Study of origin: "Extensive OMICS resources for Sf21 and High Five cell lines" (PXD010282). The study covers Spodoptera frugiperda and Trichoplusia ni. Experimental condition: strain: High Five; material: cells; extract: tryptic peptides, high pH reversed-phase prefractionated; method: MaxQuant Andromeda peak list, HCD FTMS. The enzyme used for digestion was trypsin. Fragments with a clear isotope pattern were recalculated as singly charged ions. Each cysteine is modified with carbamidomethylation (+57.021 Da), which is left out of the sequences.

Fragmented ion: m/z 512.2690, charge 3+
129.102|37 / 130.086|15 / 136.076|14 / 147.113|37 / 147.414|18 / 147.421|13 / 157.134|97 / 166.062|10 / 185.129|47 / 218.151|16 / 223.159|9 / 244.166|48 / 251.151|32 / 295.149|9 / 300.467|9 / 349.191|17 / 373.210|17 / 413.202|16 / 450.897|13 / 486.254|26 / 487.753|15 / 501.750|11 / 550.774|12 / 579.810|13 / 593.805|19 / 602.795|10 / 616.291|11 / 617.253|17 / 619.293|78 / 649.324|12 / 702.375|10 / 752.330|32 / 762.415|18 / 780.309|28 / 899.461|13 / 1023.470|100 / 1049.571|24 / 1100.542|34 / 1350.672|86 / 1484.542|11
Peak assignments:
y1 +K: 147.113
y2 +A: 218.151
y3 +M: 349.191
y4 +H: 486.254
y5 +Y: 649.324
y7 +HL: 899.461
y9 +NS: 1100.542
y9(2+): 550.774
y10(2+) +H: 619.293
y10(3+): 413.202
y11 +L: 1350.672
y11(3+): 450.897
b2 +AL: 185.129
b9: 1049.571
b10(2+) +H: 593.805
y1-H2O: 129.102
y1-NH3: 130.086
a2: 157.134
LH internal: 251.151
immonium Y: 136.076
Call: ALLHNSHLYHMAK (very strong)
Modified residues: none
Formula: C69H107N21O17S
Mass error: -1.5 ppm
Bonds covered: 9 of 12
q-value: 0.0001
Source protein: Dihydrolipoyl dehydrogenase (LOC113502406, A0A7E5WGD2)
Protein positions: 79-91
Species: Trichoplusia ni
Observed mass: 1533.785 Da
Order taken from the database: A1-L2, N5-S6, H7-L8